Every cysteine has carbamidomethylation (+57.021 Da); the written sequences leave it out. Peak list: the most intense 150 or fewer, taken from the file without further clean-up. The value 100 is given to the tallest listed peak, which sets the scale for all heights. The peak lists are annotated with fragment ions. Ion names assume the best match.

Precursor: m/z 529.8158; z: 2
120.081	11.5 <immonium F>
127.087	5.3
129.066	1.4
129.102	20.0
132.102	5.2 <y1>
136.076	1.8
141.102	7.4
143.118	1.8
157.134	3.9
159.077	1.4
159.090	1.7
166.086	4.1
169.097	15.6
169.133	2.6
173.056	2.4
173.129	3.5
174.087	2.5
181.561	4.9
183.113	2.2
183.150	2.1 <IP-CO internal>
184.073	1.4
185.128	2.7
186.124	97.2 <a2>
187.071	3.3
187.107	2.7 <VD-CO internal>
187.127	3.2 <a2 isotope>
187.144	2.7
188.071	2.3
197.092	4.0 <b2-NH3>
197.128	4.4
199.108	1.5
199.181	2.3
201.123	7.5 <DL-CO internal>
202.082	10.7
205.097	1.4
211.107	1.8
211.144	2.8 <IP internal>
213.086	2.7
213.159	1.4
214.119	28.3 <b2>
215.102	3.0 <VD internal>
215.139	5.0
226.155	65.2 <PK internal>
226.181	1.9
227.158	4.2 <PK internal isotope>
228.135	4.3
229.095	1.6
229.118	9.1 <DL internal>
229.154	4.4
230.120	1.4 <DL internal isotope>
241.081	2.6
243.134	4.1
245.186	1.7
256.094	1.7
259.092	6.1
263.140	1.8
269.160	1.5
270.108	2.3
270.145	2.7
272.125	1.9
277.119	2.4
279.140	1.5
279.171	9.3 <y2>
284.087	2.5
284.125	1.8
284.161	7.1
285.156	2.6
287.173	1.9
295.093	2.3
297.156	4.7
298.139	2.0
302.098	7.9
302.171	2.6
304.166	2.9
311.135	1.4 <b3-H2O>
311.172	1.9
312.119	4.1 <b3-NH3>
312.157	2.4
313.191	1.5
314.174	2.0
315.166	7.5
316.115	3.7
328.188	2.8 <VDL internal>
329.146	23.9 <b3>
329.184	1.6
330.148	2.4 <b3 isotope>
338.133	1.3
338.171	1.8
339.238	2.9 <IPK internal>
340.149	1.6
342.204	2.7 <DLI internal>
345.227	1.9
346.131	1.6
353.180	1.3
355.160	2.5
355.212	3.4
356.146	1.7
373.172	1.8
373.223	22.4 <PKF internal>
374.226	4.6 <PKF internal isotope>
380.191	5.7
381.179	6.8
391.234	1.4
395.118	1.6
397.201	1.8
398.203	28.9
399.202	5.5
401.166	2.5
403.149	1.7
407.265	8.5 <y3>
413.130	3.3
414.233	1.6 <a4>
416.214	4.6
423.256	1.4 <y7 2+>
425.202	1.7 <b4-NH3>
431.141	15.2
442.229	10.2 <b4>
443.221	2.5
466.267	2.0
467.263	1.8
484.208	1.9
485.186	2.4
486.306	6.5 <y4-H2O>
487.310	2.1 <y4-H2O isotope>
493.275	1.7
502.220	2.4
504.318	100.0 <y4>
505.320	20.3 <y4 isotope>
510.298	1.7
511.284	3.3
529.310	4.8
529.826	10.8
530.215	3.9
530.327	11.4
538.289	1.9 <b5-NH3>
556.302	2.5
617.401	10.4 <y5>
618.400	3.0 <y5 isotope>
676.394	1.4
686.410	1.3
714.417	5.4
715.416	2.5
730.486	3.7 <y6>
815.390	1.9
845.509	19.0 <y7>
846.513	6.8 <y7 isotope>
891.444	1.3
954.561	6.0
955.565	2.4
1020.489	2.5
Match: NVDLIPKFL
Probability correct: 0.99
Mods: none
Calculated mass: 1057.6172 Da
Error: -0.1 ppm
Matched intensity: 56%
Backbone bonds with an ion: 7 of 8
Precursor neutral mass: 1057.617 Da
Stretches of unproven order: N1-V2

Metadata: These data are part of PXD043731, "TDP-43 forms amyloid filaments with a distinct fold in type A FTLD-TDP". Material from Homo sapiens was analysed. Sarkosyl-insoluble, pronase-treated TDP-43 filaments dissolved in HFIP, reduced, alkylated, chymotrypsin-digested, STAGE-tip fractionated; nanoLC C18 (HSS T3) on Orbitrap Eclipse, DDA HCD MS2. Proteins were subjected to digestion with chymotrypsin. Fragmentation: HCD; instrument: Orbitrap Eclipse.